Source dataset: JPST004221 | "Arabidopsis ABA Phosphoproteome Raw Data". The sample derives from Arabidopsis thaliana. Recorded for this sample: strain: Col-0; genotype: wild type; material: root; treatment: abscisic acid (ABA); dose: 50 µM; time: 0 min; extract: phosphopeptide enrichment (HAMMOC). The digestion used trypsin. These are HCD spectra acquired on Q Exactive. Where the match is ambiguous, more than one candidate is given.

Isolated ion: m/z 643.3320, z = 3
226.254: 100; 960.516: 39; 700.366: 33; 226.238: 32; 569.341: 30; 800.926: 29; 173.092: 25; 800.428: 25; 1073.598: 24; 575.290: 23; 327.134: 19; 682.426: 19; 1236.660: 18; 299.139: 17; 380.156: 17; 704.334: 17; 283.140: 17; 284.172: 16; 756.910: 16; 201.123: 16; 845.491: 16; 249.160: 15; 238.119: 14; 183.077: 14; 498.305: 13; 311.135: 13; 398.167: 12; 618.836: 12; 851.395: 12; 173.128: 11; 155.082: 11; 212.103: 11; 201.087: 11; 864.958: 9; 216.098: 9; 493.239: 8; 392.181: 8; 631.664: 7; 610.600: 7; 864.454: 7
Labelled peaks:
284.17: y2 +HK
498.31: y4 +TL
569.34: y5 +A
682.43: y6 +I
845.49: y7 +Y
960.52: y8 +D
1073.60: y9 +I
1236.66: y10 +Y
618.84: y10++
700.37: y11++ +Y
756.91: y12++ +L
800.43: y13++ +S
864.45: y15++ +GA
201.09: b2 +EA
183.08: b2-H2O
311.14: b4-H2O
398.17: b5-H2O
173.09: a2
173.13: internal-SL-CO
201.12: internal-SL
216.10: internal-GAS
299.14: internal-YY-CO
327.13: internal-YY
392.18: internal-YID
800.93: y13++ iso1
864.96: y15++ iso1
Proposed peptide: EAGASLYYIDYIATLHK
Confidence in the match: very high
Alternatives: n/a
Modifications: none
Chemical formula: C90H134N20O27
Error: +0.7 ppm
Share of listed intensity explained: 61%
Bond coverage: 12 of 16
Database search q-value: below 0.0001
Order not shown by the fragments: E1-A2, G3-A4, T14-L15, H16-K17